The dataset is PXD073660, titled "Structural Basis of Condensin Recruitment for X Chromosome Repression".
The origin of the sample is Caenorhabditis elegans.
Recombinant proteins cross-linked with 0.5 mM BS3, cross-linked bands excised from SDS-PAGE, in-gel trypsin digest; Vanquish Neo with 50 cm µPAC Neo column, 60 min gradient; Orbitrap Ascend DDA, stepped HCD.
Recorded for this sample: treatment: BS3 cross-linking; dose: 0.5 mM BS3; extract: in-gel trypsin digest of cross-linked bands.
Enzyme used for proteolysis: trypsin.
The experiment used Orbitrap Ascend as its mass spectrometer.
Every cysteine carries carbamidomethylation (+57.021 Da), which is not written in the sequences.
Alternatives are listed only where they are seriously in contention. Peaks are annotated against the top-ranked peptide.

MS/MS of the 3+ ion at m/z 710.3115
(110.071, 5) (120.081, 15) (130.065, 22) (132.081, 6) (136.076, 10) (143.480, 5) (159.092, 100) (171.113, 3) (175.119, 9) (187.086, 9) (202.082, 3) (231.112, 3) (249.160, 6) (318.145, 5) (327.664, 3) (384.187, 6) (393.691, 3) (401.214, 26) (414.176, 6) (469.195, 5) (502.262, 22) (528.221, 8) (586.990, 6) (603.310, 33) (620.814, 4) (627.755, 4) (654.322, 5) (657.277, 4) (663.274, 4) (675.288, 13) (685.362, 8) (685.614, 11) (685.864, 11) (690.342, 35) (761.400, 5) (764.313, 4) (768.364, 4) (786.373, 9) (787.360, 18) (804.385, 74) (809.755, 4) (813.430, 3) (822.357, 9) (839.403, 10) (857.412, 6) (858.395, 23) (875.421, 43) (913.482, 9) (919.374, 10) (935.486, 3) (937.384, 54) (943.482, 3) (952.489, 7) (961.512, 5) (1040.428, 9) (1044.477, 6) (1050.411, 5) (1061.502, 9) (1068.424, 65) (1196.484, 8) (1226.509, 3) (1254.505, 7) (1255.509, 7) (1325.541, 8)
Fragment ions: W immonium 159.09 | y7 804.39 | b8 1068.42 | b7 937.38 | y8 875.42 | y6 690.34 | y5 603.31 | y3 401.21 | y8-NH3 858.40 | y4 502.26 | y7-NH3 787.36 | F immonium 120.08 | b5 675.29 | b7-H2O 919.37 | y1 175.12 | y9 1061.50 | b6 822.36 | a8 1040.43 | y7-H2O 786.37 | b4 528.22 | b10 1325.54 | b9 isotope 1255.51 | b9 1254.51 | y3-NH3 384.19 | y8-H2O 857.41 | b3 414.18 | y9-NH3 1044.48 | b8-H2O 1050.41 | b7++ 469.20 | H immonium 110.07 | b9++ 627.76 | b10++ 663.27 | b5-H2O 657.28 | y7-H2O++ 393.69 | a9 1226.51 | internal-NS 202.08
Top hit: (ac)-SFHNFFDMWANSTTPER
Chance of being right: 0.40
Also possible: none
Neutral mass: 2127.913 Da